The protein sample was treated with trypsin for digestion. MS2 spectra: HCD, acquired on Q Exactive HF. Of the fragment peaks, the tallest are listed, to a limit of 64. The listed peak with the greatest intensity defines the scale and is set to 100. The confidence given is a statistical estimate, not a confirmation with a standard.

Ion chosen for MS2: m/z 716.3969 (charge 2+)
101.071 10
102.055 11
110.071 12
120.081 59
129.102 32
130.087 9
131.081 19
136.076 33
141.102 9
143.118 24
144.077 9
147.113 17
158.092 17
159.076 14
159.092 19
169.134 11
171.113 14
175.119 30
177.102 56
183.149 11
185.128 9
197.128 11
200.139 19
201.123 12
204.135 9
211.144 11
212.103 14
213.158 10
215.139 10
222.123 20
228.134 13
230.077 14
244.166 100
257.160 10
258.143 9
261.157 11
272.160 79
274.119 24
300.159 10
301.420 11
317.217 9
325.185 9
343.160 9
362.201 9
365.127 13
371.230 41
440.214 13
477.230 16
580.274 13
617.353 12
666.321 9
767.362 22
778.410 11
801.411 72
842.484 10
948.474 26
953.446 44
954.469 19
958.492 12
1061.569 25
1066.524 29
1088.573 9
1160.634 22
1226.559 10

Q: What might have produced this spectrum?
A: [+57.0215]-TLVLFPNIDAGSK (strong, 85%)

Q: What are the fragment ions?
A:
| m/z | ion |
|---|---|
| 120.08 | imm. F |
| 129.10 | y1-18 |
| 130.09 | y1-17 |
| 131.08 | a1 |
| 147.11 | y1 |
| 159.08 | b1 |
| 200.14 | NI-28 internal |
| 212.10 | PN internal |
| 213.16 | LV internal |
| 228.13 | NI internal |
| 244.17 | a2 |
| 261.16 | LF internal |
| 272.16 | b2 |
| 325.19 | PNI internal |
| 343.16 | NID internal |
| 362.20 | y4 |
| 371.23 | b3 |
| 440.21 | PNID internal |
| 477.23 | y5 |
| 801.41 | y8 |
| 842.48 | b7 |
| 948.47 | y9 |
| 1061.57 | y10 |
| 1160.63 | y11 |

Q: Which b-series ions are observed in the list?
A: b1, b2, b3 and b7.

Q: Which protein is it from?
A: Bifunctional UDP-N-acetylglucosamine 2-epimerase/N-acetylmannosamine kinase (GNE, A0A5F5PZU5), residues 278 to 290.

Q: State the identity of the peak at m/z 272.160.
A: m/z: 272.160 | Ion: b2 | Description: the first 2 residues (TL), charge 1+

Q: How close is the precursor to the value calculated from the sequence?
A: Expected m/z 716.3957; deviation +1.6 ppm.